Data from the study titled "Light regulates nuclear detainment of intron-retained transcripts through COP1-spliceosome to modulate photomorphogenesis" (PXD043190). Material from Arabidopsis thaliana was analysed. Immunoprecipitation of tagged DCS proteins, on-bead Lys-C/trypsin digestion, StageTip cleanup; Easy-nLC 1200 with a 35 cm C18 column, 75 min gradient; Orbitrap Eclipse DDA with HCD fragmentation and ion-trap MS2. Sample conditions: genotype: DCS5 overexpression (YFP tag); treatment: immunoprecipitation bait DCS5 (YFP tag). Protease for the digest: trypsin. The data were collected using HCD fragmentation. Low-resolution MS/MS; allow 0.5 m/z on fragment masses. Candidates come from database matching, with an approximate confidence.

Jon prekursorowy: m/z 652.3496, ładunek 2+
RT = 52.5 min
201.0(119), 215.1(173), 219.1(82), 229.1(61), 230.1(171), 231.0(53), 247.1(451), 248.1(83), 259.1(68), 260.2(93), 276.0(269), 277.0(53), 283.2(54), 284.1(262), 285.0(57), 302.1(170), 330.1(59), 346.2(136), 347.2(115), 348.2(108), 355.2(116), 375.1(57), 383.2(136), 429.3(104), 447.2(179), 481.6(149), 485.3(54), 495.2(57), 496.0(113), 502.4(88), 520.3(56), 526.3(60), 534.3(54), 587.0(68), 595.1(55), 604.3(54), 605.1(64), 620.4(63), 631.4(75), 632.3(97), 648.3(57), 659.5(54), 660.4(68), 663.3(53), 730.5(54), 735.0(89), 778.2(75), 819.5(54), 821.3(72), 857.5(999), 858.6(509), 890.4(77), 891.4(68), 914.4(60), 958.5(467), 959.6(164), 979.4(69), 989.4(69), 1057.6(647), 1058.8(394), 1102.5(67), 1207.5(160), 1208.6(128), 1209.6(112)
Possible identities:
  VM[Oxidation]VTPEEIITR [99%]
Modified residues: oxidation on M2; Calculated monoisotopic mass: 1302.6853 Da; Error: -0.5 ppm; Backbone bonds with an ion: 6 of 10; Order not shown by the fragments: V1-M2, P5-E6, T10-R11
Fragment annotation:
- 219.1: a2
- 229.1: b2-H2O
- 230.1: b2-NH3
- 247.1: b2
- 259.1: y2-NH3
- 276.0: y2
- 346.2: b3
- 429.3: b4-H2O or y7++
- 447.2: b4
- 485.3: y4-NH3
- 502.4: y4
- 526.3: b5-H2O
- 631.4: y5
- 857.5: y7
- 858.6: y7 M+1
- 958.5: y8
- 959.6: y8 M+1
- 1057.6: y9
- 1058.8: y9 M+1